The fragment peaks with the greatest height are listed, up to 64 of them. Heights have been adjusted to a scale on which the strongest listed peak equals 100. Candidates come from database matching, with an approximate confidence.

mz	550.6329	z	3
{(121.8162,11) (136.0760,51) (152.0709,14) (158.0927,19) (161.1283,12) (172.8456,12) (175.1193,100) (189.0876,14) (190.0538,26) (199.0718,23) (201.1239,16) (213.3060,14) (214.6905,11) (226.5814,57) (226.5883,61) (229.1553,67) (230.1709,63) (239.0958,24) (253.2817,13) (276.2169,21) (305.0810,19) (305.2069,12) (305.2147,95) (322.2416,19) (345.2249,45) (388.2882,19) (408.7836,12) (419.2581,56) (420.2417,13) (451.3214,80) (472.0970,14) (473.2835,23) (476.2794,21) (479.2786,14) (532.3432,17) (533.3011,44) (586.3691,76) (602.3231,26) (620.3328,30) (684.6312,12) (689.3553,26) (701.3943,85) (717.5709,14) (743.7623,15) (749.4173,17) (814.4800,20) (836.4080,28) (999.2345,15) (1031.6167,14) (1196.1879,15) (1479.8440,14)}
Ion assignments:
m/z 175.1193: y1
m/z 305.2147: whole tag
m/z 701.3943: y6
m/z 586.3691: y5
m/z 419.2581: b1
m/z 345.2249: y3
m/z 533.3011: b3
m/z 620.3328: b4
m/z 836.4080: b6
m/z 689.3553: b5-H2O
m/z 602.3231: b4-H2O
m/z 473.2835: y4
m/z 476.2794: b2
m/z 814.4800: y7
m/z 158.0927: y1-NH3
Assignment: (tmtpro)-NGGSSELDLQGIR
Probability correct: 99%
Runners-up: none found
Mods: a TMTpro tag on the N-terminus
Formula: C62[13C]7H117N19[15N]2O25
Calculated mass: 1648.8705 Da
Source protein: Canopy FGF signaling regulator 2 (Cnpy2, F7F9V5)
Location: 112-124
Protein's organism: Rattus norvegicus
Neutral mass: 1648.877 Da

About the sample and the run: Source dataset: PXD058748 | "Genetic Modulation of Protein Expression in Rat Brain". Sample from Rattus norvegicus. Sample conditions: material: whole brain. Peptides were generated by digestion with trypsin. The spectra come from Orbitrap Fusion, and fragmentation was by HCD.